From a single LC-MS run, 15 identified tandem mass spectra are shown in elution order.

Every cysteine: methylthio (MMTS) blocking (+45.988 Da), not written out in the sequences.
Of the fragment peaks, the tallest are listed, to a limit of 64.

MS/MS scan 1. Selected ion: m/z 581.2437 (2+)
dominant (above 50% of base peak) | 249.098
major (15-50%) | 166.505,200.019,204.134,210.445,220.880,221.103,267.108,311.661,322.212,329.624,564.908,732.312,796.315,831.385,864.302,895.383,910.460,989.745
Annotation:
  204.134 y2 +GK
  796.315 y7
  895.383 y8 +V
  267.108 b2 +EH
  732.312 y7-CH4SO
  831.385 y8-CH4SO
  249.098 b2-H2O
Peptide call: EHVSEM[Oxidation]NDGK
Estimated probability: 90%
Bond coverage: 3 of 9; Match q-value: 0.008

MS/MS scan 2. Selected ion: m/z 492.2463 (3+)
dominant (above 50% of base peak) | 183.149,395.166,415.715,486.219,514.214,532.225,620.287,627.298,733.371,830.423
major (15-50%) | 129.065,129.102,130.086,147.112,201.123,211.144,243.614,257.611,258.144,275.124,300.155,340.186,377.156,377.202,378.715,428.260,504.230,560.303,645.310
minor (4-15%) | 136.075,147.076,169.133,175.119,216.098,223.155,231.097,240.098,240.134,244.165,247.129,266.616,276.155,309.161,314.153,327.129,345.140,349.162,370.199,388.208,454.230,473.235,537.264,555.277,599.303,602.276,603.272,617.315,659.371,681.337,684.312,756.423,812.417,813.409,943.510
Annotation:
  147.112 y1 +K
  276.155 y2 +E
  377.202 y3 +T
  620.287 y5 +EN
  733.371 y6 +L
  830.423 y7 +P
  415.715 y7++
  943.510 y8 +I
  395.166 b3 +EQH
  532.225 b4 +H
  266.616 b4++
  645.310 b5 +I
  129.102 y1-H2O
  130.086 y1-NH3
  258.144 y2-H2O
  473.235 y4-H2O
  602.276 y5-H2O
  812.417 y7-H2O
  240.098 b2-H2O
  377.156 b3-H2O
  514.214 b4-H2O
  257.611 b4-H2O++
  627.298 b5-H2O
  314.153 b5-H2O++
  504.230 a4
  617.315 a5
  183.149 int(IP-CO)
  211.144 int(IP)
  216.098 int(NT)
  231.097 int(TE)
  247.129 int(HH-CO)
  275.124 int(HH)
  327.129 int(ENT-H2O)
  340.186 int(PLE)
  345.140 int(ENT)
  388.208 int(HHI)
  454.230 int(PLEN)
  555.277 int(PLENT)
Peptide call: EQHHIPLENTEK
Estimated probability: 99%
Bond coverage: 8 of 11; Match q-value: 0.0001

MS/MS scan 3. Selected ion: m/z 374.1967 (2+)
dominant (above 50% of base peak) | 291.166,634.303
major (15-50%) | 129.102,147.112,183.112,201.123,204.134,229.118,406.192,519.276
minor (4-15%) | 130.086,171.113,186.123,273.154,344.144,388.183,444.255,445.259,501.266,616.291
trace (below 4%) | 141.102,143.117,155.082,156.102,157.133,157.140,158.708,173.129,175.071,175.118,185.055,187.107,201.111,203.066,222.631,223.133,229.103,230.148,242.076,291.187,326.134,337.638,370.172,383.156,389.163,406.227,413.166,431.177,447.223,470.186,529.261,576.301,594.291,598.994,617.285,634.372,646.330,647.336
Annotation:
  147.112 y1 +K
  204.134 y2 +G
  291.166 y3 +S
  406.192 y4 +D
  519.276 y5 +I
  634.303 y6 +D
  229.118 b2 +ID
  129.102 y1-H2O
  130.086 y1-NH3
  186.123 y2-H2O
  187.107 y2-NH3
  273.154 y3-H2O
  388.183 y4-H2O
  389.163 y4-NH3
  501.266 y5-H2O
  616.291 y6-H2O
  201.123 a2
  175.071 int(DS-CO)
  185.055 int(DS-H2O)
  203.066 int(DS)
  344.144 int(DID)
  431.177 int(DIDS)
Peptide call: IDIDSGK
Estimated probability: 99%
Bond coverage: 6 of 6; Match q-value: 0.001

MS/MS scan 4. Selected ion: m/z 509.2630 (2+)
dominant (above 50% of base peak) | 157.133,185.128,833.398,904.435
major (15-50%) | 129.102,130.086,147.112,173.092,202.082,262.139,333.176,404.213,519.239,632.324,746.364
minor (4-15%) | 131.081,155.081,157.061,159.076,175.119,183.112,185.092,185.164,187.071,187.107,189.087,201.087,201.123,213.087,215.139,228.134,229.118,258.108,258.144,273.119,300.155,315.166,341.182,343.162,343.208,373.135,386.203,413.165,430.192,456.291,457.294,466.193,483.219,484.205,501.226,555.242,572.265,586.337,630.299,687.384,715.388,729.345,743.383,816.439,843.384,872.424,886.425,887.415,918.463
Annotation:
  147.112 y1 +K
  262.139 y2 +D
  333.176 y3 +A
  404.213 y4 +A
  519.239 y5 +D
  632.324 y6 +L
  746.364 y7 +N
  833.398 y8 +S
  904.435 y9 +A
  185.128 b2 +IA
  386.203 b4 +SN
  129.102 y1-H2O
  130.086 y1-NH3
  315.166 y3-H2O
  501.226 y5-H2O
  729.345 y7-NH3
  886.425 y9-H2O
  887.415 y9-NH3
  157.133 a2
  131.081 int(AS-CO)
  159.076 int(AS)
  187.071 int(DA)
  201.123 int(LD-CO)
  202.082 int(SN)
  228.134 int(NL)
  229.118 int(LD)
  258.108 int(DAA)
  273.119 int(ASN)
  300.155 int(LDA)
  343.162 int(NLD)
  373.135 int(DAAD)
  430.192 int(SNLD)
Peptide call: IASNLDAADK
Estimated probability: 99%
Bond coverage: 9 of 9; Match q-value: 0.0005

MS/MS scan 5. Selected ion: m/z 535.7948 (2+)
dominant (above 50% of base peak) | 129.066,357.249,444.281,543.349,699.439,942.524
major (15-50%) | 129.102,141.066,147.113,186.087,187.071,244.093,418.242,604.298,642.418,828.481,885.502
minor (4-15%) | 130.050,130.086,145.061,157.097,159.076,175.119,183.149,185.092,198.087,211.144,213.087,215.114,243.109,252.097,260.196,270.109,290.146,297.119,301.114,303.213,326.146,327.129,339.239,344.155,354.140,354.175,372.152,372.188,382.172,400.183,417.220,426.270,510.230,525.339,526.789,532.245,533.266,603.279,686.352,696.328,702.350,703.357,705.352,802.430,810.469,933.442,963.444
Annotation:
  147.113 y1 +K
  260.196 y2 +L
  357.249 y3 +P
  444.281 y4 +S
  543.349 y5 +V
  642.418 y6 +V
  699.439 y7 +G
  828.481 y8 +E
  885.502 y9 +G
  942.524 y10 +G
  129.066 b2 +GA
  186.087 b3 +G
  243.109 b4 +G
  372.152 b5 +E
  129.102 y1-H2O
  130.086 y1-NH3
  339.239 y3-H2O
  426.270 y4-H2O
  525.339 y5-H2O
  810.469 y8-H2O
  354.140 b5-H2O
  510.230 b7-H2O
  696.328 b9-H2O
  215.114 a4
  344.155 a5
  526.789 p-H2O++
  157.097 int(GV)
  159.076 int(GE-CO)
  183.149 int(PL-CO)
  185.092 int(SP)
  187.071 int(GE)
  211.144 int(PL)
  244.093 int(GGE)
  301.114 int(GGEG)
Peptide call: GAGGEGVVSPLK
Estimated probability: 99%
Bond coverage: 10 of 11; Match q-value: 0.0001

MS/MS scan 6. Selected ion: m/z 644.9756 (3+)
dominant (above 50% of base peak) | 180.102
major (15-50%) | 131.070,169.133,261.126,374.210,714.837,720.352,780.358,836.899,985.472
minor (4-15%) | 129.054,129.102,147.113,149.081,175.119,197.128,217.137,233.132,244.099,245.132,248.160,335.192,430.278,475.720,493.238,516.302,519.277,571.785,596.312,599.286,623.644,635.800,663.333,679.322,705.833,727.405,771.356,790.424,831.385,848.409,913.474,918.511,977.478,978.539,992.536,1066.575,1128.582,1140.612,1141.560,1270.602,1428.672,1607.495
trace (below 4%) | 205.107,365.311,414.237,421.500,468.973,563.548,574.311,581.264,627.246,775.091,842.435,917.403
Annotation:
  147.113 y1 +K
  248.160 y2 +T
  335.192 y3 +S
  519.277 y5 +PS
  720.352 y8 +GGS
  848.409 y9 +Q
  985.472 y10 +H
  493.238 y10++
  1141.560 y12 +GV
  679.322 y14++ +SE
  1428.672 y15 +A
  714.837 y15++
  780.358 y16++ +M
  836.899 y17++ +L
  261.126 b2 +LM[Oxidation]
  374.210 b3 +L
  1270.602 b12
  635.800 b12++
  129.102 y1-H2O
  705.833 y15-H2O++
  771.356 y16-H2O++
  197.128 b2-CH4SO
  233.132 a2
  623.644 p-CH4SO+++
  217.137 int(LM-CO)
  245.132 int(LM)
Peptide call: LM[Oxidation]LMASEGVHQGGSPSSTK
Estimated probability: 99%
Bond coverage: 13 of 18; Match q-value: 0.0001

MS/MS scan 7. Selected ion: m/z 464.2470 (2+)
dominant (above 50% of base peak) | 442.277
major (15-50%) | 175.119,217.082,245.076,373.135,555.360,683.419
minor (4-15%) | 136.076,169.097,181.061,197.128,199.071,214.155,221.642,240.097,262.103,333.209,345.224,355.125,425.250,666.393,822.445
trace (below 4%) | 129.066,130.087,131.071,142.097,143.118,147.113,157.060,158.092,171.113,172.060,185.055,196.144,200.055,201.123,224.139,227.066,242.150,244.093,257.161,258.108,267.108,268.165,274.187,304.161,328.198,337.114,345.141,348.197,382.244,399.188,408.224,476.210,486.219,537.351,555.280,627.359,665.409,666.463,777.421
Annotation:
  175.119 y1 +R
  274.187 y2 +V
  345.224 y3 +A
  442.277 y4 +P
  221.642 y4++
  555.360 y5 +L
  683.419 y6 +Q
  245.076 b2 +DE
  373.135 b3 +Q
  486.219 b4 +L
  158.092 y1-NH3
  257.161 y2-NH3
  328.198 y3-NH3
  425.250 y4-NH3
  666.393 y6-NH3
  227.066 b2-H2O
  355.125 b3-H2O
  217.082 a2
  345.141 a3
  143.118 int(AV-CO)
  169.097 int(PA)
  171.113 int(AV)
  214.155 int(QL-CO)
  240.097 int(EQ-H2O)
  242.150 int(QL)
  258.108 int(EQ)
  268.165 int(PAV)
Peptide call: DEQLPAVR
Estimated probability: 99%
Bond coverage: 6 of 7; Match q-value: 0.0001

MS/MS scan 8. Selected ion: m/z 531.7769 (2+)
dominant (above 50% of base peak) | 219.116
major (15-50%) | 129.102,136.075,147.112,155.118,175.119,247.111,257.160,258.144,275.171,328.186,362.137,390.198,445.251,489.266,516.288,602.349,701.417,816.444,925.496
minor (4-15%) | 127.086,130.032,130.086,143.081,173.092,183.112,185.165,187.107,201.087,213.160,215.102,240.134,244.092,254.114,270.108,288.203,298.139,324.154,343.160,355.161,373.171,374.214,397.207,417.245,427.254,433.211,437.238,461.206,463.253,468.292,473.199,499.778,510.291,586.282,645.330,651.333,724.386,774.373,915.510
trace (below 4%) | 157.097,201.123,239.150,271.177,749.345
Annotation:
  147.112 y1 +K
  275.171 y2 +Q
  390.198 y3 +D
  489.266 y4 +V
  602.349 y5 +L
  701.417 y6 +V
  816.444 y7 +D
  915.510 y8 +V
  247.111 b2 +M[Oxidation]V
  362.137 b3 +D
  461.206 b4 +V
  129.102 y1-H2O
  130.086 y1-NH3
  257.160 y2-H2O
  258.144 y2-NH3
  373.171 y3-NH3
  183.112 b2-CH4SO
  298.139 b3-CH4SO
  397.207 b4-CH4SO
  510.291 b5-CH4SO
  724.386 b7-CH4SO
  219.116 a2
  433.211 a4
  499.778 p-CH4SO++
  185.165 int(VL-CO)
  187.107 int(VD-CO)
  213.160 int(VL)
  215.102 int(VD)
  244.092 int(DQ)
  328.186 int(DVL)
  343.160 int(VDQ)
  427.254 int(VDVL)
Peptide call: M[Oxidation]VDVLVDQK
Estimated probability: 99%
Bond coverage: 8 of 8; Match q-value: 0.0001

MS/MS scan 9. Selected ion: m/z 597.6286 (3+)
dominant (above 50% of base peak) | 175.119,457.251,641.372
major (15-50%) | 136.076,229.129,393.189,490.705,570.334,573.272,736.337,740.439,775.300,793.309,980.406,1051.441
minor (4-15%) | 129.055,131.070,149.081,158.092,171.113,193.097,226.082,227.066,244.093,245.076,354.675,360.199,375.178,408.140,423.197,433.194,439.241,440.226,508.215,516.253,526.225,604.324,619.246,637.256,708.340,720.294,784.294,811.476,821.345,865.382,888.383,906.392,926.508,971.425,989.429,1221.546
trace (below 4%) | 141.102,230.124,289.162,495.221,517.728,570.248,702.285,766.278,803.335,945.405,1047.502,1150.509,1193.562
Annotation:
  175.119 y1 +R
  289.162 y3 +GG
  360.199 y4 +A
  457.251 y5 +P
  229.129 y5++
  570.334 y6 +L
  641.372 y7 +A
  740.439 y8 +V
  811.476 y9 +A
  926.508 y10 +D
  516.253 b6
  573.272 b7 +G
  736.337 b8 +Y
  865.382 b9 +E
  433.194 b9++
  980.406 b10 +D
  490.705 b10++
  1051.441 b11 +A
  526.225 b11++
  1150.509 b12 +V
  1221.546 b13 +A
  158.092 y1-NH3
  440.226 y5-NH3
  708.340 a8
  171.113 int(AV)
  227.066 int(ED-H2O)
  245.076 int(ED)
  408.140 int(YED)
  136.076 imm Y
Peptide call: GRGGSTGYEDAVALPAGGR
Estimated probability: 99%
Bond coverage: 12 of 18; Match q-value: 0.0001

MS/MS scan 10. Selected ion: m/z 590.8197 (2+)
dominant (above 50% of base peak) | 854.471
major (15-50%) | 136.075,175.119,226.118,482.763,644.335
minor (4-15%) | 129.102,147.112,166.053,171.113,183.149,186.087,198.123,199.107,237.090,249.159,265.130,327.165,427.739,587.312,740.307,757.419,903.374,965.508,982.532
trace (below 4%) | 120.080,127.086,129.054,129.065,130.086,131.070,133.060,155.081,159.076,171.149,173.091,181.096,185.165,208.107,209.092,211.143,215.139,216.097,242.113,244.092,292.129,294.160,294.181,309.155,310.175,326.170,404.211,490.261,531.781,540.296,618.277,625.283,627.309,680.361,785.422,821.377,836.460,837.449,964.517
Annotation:
  175.119 y1 +R
  490.261 y4 +SLD
  587.312 y5 +P
  294.160 y5++
  644.335 y6 +G
  757.419 y7 +L
  854.471 y8 +P
  427.739 y8++
  982.532 y9 +Q
  540.296 y10++ +P
  199.107 b2 +TP
  327.165 b3 +Q
  627.309 y6-NH3
  836.460 y8-H2O
  837.449 y8-NH3
  964.517 y9-H2O
  965.508 y9-NH3
  482.763 y9-H2O++
  531.781 y10-NH3++
  181.096 b2-H2O
  309.155 b3-H2O
  171.113 a2
  127.086 int(GP-CO)
  155.081 int(GP)
  183.149 int(PL-CO)
  198.123 int(PQ-CO)
  211.143 int(PL)
  226.118 int(PQ)
  242.113 int(GPS)
Peptide call: TPQPLGPSLDR
Estimated probability: 99%
Bond coverage: 8 of 10; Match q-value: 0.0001

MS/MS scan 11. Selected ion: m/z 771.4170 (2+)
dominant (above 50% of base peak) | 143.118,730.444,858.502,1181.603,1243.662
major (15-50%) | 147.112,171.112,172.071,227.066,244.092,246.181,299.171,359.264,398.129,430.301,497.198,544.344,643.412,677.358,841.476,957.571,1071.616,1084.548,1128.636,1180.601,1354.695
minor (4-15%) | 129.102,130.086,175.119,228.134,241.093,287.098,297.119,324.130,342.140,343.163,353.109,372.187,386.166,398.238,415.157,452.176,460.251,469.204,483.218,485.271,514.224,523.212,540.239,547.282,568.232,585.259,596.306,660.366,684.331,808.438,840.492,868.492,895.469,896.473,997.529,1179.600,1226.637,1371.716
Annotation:
  147.112 y1 +K
  246.181 y2 +V
  359.264 y3 +L
  430.301 y4 +A
  544.344 y5 +N
  643.412 y6 +V
  730.444 y7 +S
  858.502 y8 +Q
  957.571 y9 +V
  1071.616 y10 +N
  1128.636 y11 +G
  1243.662 y12 +D
  1371.716 y13 +Q
  171.112 b2 +AV
  299.171 b3 +Q
  585.259 b6 +DGN
  684.331 b7 +V
  129.102 y1-H2O
  130.086 y1-NH3
  840.492 y8-H2O
  841.476 y8-NH3
  1226.637 y12-NH3
  1354.695 y13-NH3
  677.358 y13-H2O++
  568.232 b6-NH3
  143.118 a2
  228.134 int(VQ)
  244.092 int(QD)
  287.098 int(DGN)
  343.163 int(VQD)
  372.187 int(SVNA)
  386.166 int(DGNV)
  398.238 int(VNAL)
  415.157 int(QDGN)
Peptide call: AVQDGNVQSVNALVK
Estimated probability: 99%
Bond coverage: 13 of 14; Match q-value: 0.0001
Apparently also in the isolation window: GNSTPSTSFLSPSTR, charge 2, m/z 769.87; its peaks: b2 172.071, y1 175.119, y4 460.251, y5 547.282, y6 660.366, y11 1179.600

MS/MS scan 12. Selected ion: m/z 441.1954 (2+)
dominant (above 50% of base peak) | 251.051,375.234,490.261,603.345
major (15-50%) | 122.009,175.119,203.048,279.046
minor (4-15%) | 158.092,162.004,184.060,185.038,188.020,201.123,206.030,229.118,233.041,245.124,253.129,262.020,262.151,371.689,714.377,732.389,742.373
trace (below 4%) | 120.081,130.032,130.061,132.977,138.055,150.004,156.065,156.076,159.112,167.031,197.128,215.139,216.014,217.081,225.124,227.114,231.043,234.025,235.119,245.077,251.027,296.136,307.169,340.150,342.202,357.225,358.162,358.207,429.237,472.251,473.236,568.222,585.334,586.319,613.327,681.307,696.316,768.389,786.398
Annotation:
  175.119 y1 +R
  262.151 y2 +S
  375.234 y3 +L
  490.261 y4 +D
  603.345 y5 +L
  732.389 y6 +E
  279.046 b2 +CE
  158.092 y1-NH3
  245.124 y2-NH3
  357.225 y3-H2O
  358.207 y3-NH3
  472.251 y4-H2O
  473.236 y4-NH3
  585.334 y5-H2O
  586.319 y5-NH3
  714.377 y6-H2O
  122.009 a1
  251.051 a2
  201.123 int(LS)
  229.118 int(LD)
  340.150 int(ELD-H2O)
  342.202 int(LDL)
  358.162 int(ELD)
  429.237 int(LDLS)
Peptide call: CELDLSR
Estimated probability: 99%
Bond coverage: 6 of 6; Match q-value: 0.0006

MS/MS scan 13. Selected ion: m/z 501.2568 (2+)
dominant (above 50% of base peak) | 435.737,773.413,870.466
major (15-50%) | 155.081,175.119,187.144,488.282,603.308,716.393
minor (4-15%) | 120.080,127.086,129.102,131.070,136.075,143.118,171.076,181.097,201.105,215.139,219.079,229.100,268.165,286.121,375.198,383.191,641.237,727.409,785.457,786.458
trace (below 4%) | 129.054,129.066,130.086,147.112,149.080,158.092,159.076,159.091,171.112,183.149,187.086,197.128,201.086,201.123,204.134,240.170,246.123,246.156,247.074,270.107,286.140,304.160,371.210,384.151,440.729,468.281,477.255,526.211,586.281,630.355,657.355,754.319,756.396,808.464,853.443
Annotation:
  175.119 y1 +R
  304.160 y2 +E
  375.198 y3 +A
  488.282 y4 +L
  603.308 y5 +D
  716.393 y6 +I
  773.413 y7 +G
  870.466 y8 +P
  435.737 y8++
  229.100 b2 +MP
  286.121 b3 +G
  158.092 y1-NH3
  586.281 y5-NH3
  853.443 y8-NH3
  201.105 a2
  127.086 int(PG-CO)
  143.118 int(GI-CO)
  155.081 int(PG)
  171.112 int(GI)
  201.086 int(AE)
  268.165 int(PGI)
  286.140 int(GID)
  383.191 int(PGID)
Peptide call: MPGIDLAER
Estimated probability: 99%
Bond coverage: 8 of 8; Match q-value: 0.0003

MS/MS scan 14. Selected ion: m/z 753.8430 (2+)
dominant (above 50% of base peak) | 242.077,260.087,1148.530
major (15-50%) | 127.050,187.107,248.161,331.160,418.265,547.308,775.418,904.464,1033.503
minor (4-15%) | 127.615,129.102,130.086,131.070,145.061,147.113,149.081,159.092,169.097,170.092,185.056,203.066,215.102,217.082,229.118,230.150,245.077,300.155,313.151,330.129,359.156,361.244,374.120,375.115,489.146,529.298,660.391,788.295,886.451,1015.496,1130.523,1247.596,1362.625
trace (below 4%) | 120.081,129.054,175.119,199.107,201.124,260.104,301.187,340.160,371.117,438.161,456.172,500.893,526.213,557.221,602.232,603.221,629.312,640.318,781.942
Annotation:
  147.113 y1 +K
  248.161 y2 +T
  361.244 y3 +L
  418.265 y4 +G
  547.308 y5 +E
  660.391 y6 +L
  775.418 y7 +D
  904.464 y8 +E
  1033.503 y9 +E
  1148.530 y10 +D
  1247.596 y11 +V
  1362.625 y12 +D
  145.061 b2 +GS
  260.087 b3 +D
  359.156 b4 +V
  603.221 b6 +DE
  129.102 y1-H2O
  130.086 y1-NH3
  230.150 y2-H2O
  529.298 y5-H2O
  886.451 y8-H2O
  1015.496 y9-H2O
  1130.523 y10-H2O
  127.050 b2-H2O
  242.077 b3-H2O
  456.172 b5-H2O
  331.160 a4
  185.056 int(SD-H2O)
  187.107 int(DV-CO)
  201.124 int(DL-CO)
  203.066 int(SD)
  215.102 int(DV)
  217.082 int(DE-CO)
  229.118 int(DL)
  245.077 int(DE)
  300.155 int(LEG)
  330.129 int(DVD)
  374.120 int(DEE)
  489.146 int(DEED)
Peptide call: GSDVDEEDLEGLTK
Estimated probability: 99%
Bond coverage: 12 of 13; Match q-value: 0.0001

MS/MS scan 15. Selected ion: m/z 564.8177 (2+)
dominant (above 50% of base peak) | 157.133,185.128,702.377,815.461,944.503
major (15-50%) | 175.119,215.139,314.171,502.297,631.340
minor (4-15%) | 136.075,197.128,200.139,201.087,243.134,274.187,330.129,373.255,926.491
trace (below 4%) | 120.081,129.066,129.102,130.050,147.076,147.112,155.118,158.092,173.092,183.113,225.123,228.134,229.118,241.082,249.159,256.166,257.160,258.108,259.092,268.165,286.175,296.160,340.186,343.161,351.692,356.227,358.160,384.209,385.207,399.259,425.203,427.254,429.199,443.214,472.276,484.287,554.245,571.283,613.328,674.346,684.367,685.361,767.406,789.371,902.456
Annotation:
  175.119 y1 +R
  274.187 y2 +V
  373.255 y3 +V
  502.297 y4 +E
  631.340 y5 +E
  702.377 y6 +A
  351.692 y6++
  815.461 y7 +L
  944.503 y8 +E
  185.128 b2 +AL
  314.171 b3 +E
  427.254 b4 +L
  158.092 y1-NH3
  257.160 y2-NH3
  356.227 y3-NH3
  484.287 y4-H2O
  613.328 y5-H2O
  684.367 y6-H2O
  926.491 y8-H2O
  296.160 b3-H2O
  157.133 a2
  286.175 a3
  399.259 a4
  173.092 int(AE-CO)
  201.087 int(AE)
  215.139 int(LE-CO)
  225.123 int(LE-H2O)
  229.118 int(EV)
  241.082 int(EE-H2O)
  243.134 int(LE)
  259.092 int(EE)
  330.129 int(AEE)
  358.160 int(EEV)
  429.199 int(AEEV)
  443.214 int(ELAE)
Peptide call: ALELAEEVVR
Estimated probability: 99%
Bond coverage: 8 of 9; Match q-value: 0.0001

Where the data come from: Source species: Marchantia polymorpha. Digestion protease: trypsin. Spectra were acquired by HCD fragmentation; the instrument was Orbitrap Exploris 480.